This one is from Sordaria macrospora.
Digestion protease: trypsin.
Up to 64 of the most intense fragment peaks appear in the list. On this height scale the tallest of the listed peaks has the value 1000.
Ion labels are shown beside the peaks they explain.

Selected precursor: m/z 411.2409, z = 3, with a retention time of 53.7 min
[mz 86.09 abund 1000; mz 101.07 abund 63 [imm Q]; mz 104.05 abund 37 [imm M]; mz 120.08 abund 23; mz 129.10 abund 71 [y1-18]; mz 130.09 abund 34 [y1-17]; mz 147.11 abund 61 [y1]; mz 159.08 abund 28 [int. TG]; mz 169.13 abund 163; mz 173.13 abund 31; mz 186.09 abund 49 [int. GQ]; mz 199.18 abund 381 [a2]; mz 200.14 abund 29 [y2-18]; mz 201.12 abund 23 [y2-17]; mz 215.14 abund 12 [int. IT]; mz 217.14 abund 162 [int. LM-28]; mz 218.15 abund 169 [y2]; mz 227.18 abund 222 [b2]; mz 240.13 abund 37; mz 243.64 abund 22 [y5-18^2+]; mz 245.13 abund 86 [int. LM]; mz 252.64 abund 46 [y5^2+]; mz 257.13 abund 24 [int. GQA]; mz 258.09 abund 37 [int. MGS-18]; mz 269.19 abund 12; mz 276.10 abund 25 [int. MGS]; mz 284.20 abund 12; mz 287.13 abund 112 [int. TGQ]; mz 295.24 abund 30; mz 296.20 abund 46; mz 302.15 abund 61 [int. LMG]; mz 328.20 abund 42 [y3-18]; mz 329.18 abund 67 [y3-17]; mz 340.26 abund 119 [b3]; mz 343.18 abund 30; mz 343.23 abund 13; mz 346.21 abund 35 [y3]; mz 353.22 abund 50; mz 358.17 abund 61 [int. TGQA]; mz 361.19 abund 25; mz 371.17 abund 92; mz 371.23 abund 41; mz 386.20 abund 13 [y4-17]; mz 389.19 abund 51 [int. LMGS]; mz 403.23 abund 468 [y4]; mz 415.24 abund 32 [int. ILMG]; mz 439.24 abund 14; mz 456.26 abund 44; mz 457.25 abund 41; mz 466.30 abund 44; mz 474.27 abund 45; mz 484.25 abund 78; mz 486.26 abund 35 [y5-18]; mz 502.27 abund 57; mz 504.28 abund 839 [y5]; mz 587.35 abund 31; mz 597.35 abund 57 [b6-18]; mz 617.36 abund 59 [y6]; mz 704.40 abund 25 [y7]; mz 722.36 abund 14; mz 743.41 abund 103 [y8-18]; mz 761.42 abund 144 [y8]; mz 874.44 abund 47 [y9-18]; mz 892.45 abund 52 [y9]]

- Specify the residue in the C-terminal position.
  Lysine, K.

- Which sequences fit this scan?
  LILMGSITGQAK
Chance of being right: 99%

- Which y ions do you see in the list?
  y1, y2, y3, y4, y5, y6, y7, y8 and y9.

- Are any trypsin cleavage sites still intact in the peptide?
  No, none.

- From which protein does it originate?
  Putative trihydroxynaphthalene reductase (tih, A7DWM6), residues 159 to 170 (not unique: other genes encoding it, 1).

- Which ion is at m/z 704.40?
  It is y7 at m/z 704.40: the last 7 residues (SITGQAK), charge 1+.